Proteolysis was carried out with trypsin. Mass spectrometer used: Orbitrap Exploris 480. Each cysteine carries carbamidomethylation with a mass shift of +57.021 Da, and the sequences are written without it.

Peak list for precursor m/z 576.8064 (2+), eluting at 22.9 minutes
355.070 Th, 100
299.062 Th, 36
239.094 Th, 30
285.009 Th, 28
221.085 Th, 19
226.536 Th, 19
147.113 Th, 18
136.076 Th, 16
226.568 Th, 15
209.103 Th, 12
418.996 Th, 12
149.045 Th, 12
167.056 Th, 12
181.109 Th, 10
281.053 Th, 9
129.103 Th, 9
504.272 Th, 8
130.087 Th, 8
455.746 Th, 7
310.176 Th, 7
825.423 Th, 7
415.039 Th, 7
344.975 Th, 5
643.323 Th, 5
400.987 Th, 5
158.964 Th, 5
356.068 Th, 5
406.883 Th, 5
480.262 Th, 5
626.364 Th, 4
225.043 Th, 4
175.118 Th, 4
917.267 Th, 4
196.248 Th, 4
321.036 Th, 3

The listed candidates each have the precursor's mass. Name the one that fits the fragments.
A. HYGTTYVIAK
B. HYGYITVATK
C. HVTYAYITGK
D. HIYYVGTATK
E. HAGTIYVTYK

E = HAGTIYVTYK. Matching b and y ions: 1 for A, 1 for B, 1 for C, 1 for D and 4 for E.

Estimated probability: 0.99
Fragment ions: 147.11: y1, 136.08: immonium Y, 209.10: b2, 181.11: a2, 129.10: y1-H2O, 130.09: y1-NH3, 310.18: y2, 825.42: b8-H2O, 643.32: b6